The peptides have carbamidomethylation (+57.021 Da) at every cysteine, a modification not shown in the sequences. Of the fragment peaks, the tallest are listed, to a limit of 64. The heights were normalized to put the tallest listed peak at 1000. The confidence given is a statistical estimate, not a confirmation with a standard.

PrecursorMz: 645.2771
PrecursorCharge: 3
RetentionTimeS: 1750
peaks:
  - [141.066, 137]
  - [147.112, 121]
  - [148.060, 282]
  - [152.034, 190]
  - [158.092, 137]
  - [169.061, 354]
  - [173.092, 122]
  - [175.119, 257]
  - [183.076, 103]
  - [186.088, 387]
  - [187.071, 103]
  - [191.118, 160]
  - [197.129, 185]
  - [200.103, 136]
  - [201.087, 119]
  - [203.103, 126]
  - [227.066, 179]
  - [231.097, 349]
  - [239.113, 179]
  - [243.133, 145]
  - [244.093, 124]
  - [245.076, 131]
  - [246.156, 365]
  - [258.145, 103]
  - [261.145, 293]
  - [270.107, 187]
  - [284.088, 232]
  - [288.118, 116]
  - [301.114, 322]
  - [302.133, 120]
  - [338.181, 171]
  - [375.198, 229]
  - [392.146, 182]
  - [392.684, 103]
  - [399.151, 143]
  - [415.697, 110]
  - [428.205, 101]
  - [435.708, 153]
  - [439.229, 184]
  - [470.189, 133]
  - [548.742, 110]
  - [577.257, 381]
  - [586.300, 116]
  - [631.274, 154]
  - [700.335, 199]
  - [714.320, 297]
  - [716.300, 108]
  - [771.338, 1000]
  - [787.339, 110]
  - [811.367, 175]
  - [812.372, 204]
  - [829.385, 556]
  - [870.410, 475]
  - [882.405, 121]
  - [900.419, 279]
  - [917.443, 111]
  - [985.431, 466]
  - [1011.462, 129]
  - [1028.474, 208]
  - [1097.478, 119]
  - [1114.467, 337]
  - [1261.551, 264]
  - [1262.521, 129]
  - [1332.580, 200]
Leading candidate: GQDATEAFEDVGHSDEAR
Confidence: 99%
Next best: none in contention
Chemical formula: C78H116N24O34
Calculated monoisotopic mass: 1932.8086 Da
Precursor error: +0.5 ppm
Cleavages seen: 13 of 17
Protein: Cytochrome b5 (MMYC01_200001, A0A150ASS5)
Position in protein: 50-67
Taxon: Madurella mycetomatis
Observed mass: 1932.809 Da
Stretches of unproven order: G1-Q2, A4-E6, S14-D15
Explained peaks:
* 771.338 = y7+
* 870.410 = y8+
* 985.431 = y9+
* 186.088 = b2+
* 577.257 = y5+
* 246.156 = y2+
* 169.061 = b2-NH3+
* 231.097 = int(TE)
* 1114.467 = y10+
* 301.114 = b3+
* 714.320 = y6+
* 1261.551 = y11+
* 175.119 = y1+
* 284.088 = b3-NH3+
* 375.198 = y3+
* 1332.580 = y12+
* 270.107 = int(DAT-H2O)
* 392.146 = int(FED)
* 227.066 = int(ED-H2O)
* 631.274 = y11++
* 435.708 = y8++
* 158.092 = a2+
* 245.076 = int(ED)
* 203.103 = int(TE-CO)
* 244.093 = int(QD)
* 173.092 = int(AT)
* 302.133 = int(ATE)
* 201.087 = int(EA)
* 288.118 = int(DAT)
* 548.742 = y10-H2O++
* 187.071 = int(DA)
* 183.076 = int(EA-H2O)

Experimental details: The sample derives from Madurella mycetomatis. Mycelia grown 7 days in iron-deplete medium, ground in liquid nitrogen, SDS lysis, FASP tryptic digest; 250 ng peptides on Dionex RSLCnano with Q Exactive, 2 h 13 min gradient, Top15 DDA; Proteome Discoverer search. Experimental condition: strain: MM55; material: mycelia; treatment: iron limitation; time: 7 days; medium: iron-deplete yeast nitrogen base with glucose and glutamine, pH 6.5; extract: SDS lysate, FASP tryptic digest. Digestion protease: trypsin. Tandem mass spectra were obtained on Q Exactive by means of HCD fragmentation.